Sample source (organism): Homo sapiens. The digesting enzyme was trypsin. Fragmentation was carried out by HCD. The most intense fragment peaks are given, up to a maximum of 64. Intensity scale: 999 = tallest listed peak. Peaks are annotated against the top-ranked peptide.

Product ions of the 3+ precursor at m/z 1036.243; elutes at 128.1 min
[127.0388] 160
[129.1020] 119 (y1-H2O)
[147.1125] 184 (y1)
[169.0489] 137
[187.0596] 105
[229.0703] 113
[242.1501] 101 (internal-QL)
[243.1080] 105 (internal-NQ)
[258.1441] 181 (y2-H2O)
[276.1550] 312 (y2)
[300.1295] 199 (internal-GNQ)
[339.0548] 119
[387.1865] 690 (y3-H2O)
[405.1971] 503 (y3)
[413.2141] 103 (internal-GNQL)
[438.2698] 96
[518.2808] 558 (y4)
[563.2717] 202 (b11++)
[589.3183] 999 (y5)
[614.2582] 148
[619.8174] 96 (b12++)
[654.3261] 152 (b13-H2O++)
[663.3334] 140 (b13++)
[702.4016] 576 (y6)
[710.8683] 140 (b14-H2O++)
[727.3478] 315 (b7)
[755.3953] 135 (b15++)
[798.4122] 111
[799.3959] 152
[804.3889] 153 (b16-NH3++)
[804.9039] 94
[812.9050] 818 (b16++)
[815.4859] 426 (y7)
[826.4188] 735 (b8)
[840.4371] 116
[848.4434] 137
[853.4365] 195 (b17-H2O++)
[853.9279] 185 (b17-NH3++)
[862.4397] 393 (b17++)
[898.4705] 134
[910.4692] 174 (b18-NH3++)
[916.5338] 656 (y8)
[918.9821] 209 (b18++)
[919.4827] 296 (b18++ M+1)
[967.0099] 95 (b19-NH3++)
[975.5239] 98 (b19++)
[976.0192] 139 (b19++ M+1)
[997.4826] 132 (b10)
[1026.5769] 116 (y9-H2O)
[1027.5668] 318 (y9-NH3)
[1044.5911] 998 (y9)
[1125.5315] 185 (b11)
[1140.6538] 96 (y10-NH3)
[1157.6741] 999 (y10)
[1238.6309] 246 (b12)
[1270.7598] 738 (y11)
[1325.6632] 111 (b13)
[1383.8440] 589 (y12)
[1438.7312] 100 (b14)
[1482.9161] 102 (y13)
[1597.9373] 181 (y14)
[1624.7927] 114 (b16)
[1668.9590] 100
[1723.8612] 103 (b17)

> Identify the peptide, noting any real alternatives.
GHGQSFLVGNQLSLADVILLQTILALEEK 99%

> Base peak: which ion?
The signal at m/z 589.3183 corresponds to y5, namely the last 5 residues (ALEEK), charge 1+.

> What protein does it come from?
Glutathione S-transferase A4 (GSTA4, O15217), residues 142 to 170.

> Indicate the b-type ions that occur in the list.
b7, b8, b10, b11, b12, b13, b14, b15, b16, b17, b18 and b19.

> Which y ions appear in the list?
y1, y2, y3, y4, y5, y6, y7, y8, y9, y10, y11, y12, y13 and y14.